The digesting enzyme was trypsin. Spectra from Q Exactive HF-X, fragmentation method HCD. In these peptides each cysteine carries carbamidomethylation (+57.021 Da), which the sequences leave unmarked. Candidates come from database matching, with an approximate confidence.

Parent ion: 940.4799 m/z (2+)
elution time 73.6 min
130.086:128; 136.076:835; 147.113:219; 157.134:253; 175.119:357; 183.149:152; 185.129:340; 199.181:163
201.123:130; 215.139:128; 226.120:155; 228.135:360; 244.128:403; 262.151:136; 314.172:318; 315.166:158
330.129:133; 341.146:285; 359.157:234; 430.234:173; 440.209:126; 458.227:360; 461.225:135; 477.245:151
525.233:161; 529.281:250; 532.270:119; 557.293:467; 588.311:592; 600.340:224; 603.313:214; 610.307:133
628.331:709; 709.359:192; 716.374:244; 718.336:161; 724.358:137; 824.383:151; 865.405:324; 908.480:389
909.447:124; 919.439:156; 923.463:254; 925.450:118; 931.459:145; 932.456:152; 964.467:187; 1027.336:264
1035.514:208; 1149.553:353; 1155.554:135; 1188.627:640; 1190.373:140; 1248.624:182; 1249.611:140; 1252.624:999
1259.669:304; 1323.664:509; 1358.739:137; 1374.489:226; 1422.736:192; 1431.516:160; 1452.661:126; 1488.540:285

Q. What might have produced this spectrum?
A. KDDVVAPAFLDALSM(ox)GSK
Probability: 0.98
Other possibilities: nothing close

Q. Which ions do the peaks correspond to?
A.
y1	147.11
y5	525.23
y7	709.36
y8	824.38
y12	1252.62
y13	1323.66
y14	1422.74
b2	244.13
b3	359.16
b4	458.23
b5	557.29
b6	628.33
y1-NH3	130.09
y12-CH4SO	1188.63
y13-CH4SO	1259.67
y14-CH4SO	1358.74
b2-H2O	226.12
b3-H2O	341.15
b4-H2O	440.21
a6	600.34
p-CH4SO++	908.48
int. DVV	314.17
int. DDV	330.13

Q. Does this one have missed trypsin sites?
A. 1; cleavage was missed after K1.

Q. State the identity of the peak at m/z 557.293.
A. Ion: b5. m/z: 557.293. Corresponds to the first 5 residues (KDDVV), charge 1+.